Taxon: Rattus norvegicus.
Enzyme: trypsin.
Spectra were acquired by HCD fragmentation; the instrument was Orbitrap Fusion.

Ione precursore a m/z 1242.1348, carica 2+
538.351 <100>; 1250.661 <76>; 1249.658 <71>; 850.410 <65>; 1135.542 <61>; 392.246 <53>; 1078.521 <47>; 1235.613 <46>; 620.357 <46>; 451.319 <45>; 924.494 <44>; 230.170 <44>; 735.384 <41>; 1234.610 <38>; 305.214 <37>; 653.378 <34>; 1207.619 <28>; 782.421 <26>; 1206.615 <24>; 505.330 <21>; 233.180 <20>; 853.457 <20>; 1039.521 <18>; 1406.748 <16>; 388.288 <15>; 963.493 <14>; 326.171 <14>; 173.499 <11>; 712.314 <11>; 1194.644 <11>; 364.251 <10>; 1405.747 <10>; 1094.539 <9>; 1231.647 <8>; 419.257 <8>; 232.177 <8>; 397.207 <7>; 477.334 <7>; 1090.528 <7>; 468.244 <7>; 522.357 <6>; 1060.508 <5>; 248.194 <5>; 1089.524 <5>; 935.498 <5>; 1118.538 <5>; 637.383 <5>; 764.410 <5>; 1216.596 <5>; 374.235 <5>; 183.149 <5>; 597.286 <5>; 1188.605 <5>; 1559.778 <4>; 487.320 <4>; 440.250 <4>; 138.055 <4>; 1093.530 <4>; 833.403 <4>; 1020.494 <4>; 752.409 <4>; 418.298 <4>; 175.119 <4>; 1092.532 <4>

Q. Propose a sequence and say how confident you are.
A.
- [TMTpro]-SLDDDLDGVPLDAAEDSK[TMTpro] (99%)

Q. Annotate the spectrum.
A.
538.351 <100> y2; 1250.661 <76> y9 iso1; 1249.658 <71> y9; 850.410 <65> b5; 1135.542 <61> b8; 392.246 <53> b1; 1078.521 <47> b7; 1235.613 <46> b9 iso1; 620.357 <46> b3; 451.319 <45> y1; 924.494 <44> y6; 230.170 <44> ?; 735.384 <41> b4; 1234.610 <38> b9; 305.214 <37> whole tag; 653.378 <34> y3; 1207.619 <28> a9 iso1; 782.421 <26> y4; 1206.615 <24> a9; 505.330 <21> b2; 233.180 <20> ?; 853.457 <20> y5; 1039.521 <18> y7; 1406.748 <16> y11 iso1; 388.288 <15> ?; 963.493 <14> b6; 326.171 <14> PLD internal; 173.499 <11> ?; 712.314 <11> ?; 1194.644 <11> ?; 364.251 <10> a1; 1405.747 <10> y11; 1094.539 <9> ?; 1231.647 <8> y9-H2O; 419.257 <8> ?; 232.177 <8> ?; 397.207 <7> PLDA internal; 477.334 <7> a2; 1090.528 <7> ?; 468.244 <7> PLDAA internal; 522.357 <6> ?; 1060.508 <5> b7-H2O; 248.194 <5> ?; 1089.524 <5> ?; 935.498 <5> a6; 1118.538 <5> ?; 637.383 <5> ?; 764.410 <5> y4-H2O; 1216.596 <5> b9-H2O; 374.235 <5> ?; 183.149 <5> ?; 597.286 <5> PLDAAE internal; 1188.605 <5> ?; 1559.778 <4> b12; 487.320 <4> b2-H2O; 440.250 <4> ?; 138.055 <4> ?; 1093.530 <4> ?; 833.403 <4> ?; 1020.494 <4> ?; 752.409 <4> ?; 418.298 <4> ?; 175.119 <4> ?; 1092.532 <4> ?

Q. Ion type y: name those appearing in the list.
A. y1, y2, y3, y4, y5, y6, y7, y9 and y11.

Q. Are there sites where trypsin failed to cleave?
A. None present.

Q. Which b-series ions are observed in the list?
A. b1, b2, b3, b4, b5, b6, b7, b8, b9 and b12.